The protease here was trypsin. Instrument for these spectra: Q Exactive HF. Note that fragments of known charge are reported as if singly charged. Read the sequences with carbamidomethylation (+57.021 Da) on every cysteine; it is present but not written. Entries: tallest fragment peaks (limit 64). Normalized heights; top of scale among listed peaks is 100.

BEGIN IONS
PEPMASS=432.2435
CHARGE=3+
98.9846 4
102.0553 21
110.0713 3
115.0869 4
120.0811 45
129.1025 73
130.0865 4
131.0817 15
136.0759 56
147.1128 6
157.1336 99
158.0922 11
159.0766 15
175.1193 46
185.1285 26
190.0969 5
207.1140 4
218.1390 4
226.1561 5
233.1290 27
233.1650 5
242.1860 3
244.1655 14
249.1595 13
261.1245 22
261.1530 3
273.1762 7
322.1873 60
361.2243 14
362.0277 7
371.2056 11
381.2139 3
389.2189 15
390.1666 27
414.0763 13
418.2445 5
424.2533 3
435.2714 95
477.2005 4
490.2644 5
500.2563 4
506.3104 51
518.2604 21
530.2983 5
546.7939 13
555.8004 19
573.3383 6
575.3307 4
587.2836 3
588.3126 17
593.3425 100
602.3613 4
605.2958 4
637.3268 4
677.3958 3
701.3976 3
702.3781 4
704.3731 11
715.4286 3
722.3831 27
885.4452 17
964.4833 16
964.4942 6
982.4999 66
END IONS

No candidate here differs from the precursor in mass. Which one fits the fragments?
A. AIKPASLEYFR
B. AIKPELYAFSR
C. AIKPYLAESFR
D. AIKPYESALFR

The answer is D.

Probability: 99%
Peaks accounted for: 102.0553 -> E immonium; 120.0811 -> F immonium; 131.0817 -> int SA-CO; 136.0759 -> Y immonium; 157.1336 -> a2; 158.0922 -> y1-NH3; 159.0766 -> int SA; 175.1193 -> y1; 185.1285 -> b2; 218.1390 -> y3++; 226.1561 -> int KP; 233.1290 -> int PY-CO; 242.1860 -> int IK; 261.1245 -> int PY; 322.1873 -> y2; 389.2189 -> int KPY; 390.1666 -> int PYE; 418.2445 -> y3-NH3; 435.2714 -> y3; 477.2005 -> int PYES; 506.3104 -> y4; 518.2604 -> int KPYE; 546.7939 -> y9-H2O++; 555.8004 -> y9++; 573.3383 -> b5; 575.3307 -> y5-H2O; 593.3425 -> y5; 702.3781 -> b6; 704.3731 -> y6-H2O; 722.3831 -> y6; 885.4452 -> y7; 964.4833 -> y8-H2O; 982.4999 -> y8